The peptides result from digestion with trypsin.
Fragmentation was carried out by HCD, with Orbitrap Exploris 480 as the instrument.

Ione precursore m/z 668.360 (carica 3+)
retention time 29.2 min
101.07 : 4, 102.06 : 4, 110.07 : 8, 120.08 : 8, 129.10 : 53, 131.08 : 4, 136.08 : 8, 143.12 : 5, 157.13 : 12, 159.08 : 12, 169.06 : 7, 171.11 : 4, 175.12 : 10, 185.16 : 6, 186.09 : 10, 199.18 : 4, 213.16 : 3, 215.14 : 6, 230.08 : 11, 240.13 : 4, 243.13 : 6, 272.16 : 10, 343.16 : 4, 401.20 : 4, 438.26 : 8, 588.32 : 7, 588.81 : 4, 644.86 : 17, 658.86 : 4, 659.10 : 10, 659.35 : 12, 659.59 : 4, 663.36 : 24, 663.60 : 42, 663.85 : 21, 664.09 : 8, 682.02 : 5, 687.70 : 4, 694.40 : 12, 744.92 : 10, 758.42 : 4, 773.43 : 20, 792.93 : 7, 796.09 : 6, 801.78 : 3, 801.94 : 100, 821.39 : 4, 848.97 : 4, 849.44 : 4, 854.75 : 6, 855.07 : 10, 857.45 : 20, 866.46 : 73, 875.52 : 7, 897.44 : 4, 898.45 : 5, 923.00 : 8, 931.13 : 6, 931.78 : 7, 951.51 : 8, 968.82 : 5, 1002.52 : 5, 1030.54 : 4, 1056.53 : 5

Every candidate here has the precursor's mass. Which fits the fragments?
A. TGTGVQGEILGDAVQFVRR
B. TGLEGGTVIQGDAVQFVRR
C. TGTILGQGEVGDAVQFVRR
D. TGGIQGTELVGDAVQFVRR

B, i.e. TGLEGGTVIQGDAVQFVRR. Number of matched b and y ions: 6 for A, 15 for B, 6 for C and 6 for D.

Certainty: 0.99
Fragment matches: {"801.94": "y15^2+", "866.46": "y16^2+", "773.43": "y14^2+", "857.45": "y16-H2O^2+", "644.86": "y11^2+", "694.40": "y12^2+", "159.08": "b2", "272.16": "b3", "186.09": "internal-QG", "744.92": "y13^2+", "175.12": "y1", "923.00": "y17^2+", "120.08": "immonium F", "951.51": "y18^2+", "438.26": "y7^2+", "588.32": "y10^2+", "875.52": "y7", "792.93": "y15-H2O^2+", "215.14": "internal-LE-CO", "243.13": "internal-LE", "185.16": "internal-VI-CO", "143.12": "internal-GL-CO", "102.06": "immonium E", "343.16": "internal-GDAV", "101.07": "immonium Q", "401.20": "b4", "131.08": "a2", "171.11": "internal-GL", "1030.54": "y9-NH3", "213.16": "internal-VI"}